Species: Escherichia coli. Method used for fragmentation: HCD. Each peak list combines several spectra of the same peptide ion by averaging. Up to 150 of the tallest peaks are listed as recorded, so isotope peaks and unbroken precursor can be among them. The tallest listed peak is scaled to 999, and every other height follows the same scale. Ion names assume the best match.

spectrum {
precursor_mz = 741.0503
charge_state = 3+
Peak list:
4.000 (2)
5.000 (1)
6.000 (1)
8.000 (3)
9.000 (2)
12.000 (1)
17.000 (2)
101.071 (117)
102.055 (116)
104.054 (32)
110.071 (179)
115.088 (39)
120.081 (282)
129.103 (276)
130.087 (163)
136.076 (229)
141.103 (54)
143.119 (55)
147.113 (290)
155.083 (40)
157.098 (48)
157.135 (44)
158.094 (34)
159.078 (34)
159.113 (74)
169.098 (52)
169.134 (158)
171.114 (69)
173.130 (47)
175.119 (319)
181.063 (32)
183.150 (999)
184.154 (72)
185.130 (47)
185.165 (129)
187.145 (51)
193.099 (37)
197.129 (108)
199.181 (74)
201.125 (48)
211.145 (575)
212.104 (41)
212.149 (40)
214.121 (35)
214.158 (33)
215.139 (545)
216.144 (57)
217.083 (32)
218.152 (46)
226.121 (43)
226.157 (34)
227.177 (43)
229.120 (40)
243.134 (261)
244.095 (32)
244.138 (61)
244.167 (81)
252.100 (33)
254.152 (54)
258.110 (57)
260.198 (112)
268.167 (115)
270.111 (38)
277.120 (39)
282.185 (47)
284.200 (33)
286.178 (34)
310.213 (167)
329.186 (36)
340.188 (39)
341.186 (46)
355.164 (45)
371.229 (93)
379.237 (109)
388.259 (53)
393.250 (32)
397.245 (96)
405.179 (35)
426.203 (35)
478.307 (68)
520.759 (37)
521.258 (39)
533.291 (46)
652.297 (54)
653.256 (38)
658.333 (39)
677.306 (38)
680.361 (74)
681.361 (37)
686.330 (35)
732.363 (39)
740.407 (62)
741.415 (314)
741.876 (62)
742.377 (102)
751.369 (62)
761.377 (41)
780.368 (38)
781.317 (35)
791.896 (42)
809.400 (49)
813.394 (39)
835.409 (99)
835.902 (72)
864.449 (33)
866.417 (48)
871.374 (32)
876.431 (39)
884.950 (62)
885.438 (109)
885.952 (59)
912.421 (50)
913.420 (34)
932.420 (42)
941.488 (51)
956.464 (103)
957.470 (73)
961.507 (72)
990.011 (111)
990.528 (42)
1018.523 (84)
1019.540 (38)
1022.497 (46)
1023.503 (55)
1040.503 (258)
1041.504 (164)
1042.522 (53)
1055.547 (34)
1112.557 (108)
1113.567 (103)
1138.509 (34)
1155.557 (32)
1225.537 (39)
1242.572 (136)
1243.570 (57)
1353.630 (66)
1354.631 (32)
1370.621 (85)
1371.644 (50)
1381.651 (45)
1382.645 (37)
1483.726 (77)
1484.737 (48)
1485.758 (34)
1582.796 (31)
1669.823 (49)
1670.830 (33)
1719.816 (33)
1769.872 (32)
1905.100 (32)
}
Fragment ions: 147.11 y1, 260.20 y2, 388.26 y3, 1040.50 y8, 520.76 y8(2+), 1155.56 y9, 1242.57 y10, 1370.62 y11, 1483.73 y12, 1582.80 y13, 791.90 y13(2+), 1669.82 y14, 835.41 y14(2+), 884.95 y15(2+), 941.49 y16(2+), 990.01 y17(2+), 243.13 b2, 340.19 b3, 129.10 y1-18, 130.09 y1-17, 371.23 y3-17, 1022.50 y8-18, 1138.51 y9-17, 1225.54 y10-17, 677.31 y11-17(2+), 876.43 y15-17(2+), 215.14 a2, 268.17 int. VSV-18, 286.18 int. VSV, 310.21 int. PIV, 329.19 int. LQS, 355.16 int. PEQ, 397.25 int. PIVS, 405.18 int. EQF, 653.26 int. PEQFE[+21.9819], 781.32 int. PEQFE[+21.9819]Q, 101.07 immonium Q, 102.06 immonium E, 120.08 immonium F, 216.14 a2+i, 244.14 b2+i, 521.26 y8(2+)+i, 835.90 y14(2+)+i, 885.44 y15(2+)+i, 885.95 y15(2+)+2i, 990.53 y17(2+)+i, 1023.50 y8-18+i, 1041.50 y8+i, 1042.52 y8+2i, 1243.57 y10+i, 1371.64 y11+i, 1484.74 y12+i, 1485.76 y12+2i, 1670.83 y14+i
Rank 1: LEPIVSVLQSDPEQFEQLK with a sodium ion in place of a proton (+21.982 Da); the site is not settled
Probability correct: 99%
Source protein: Chromosome partition protein MukB (mukB, P22523)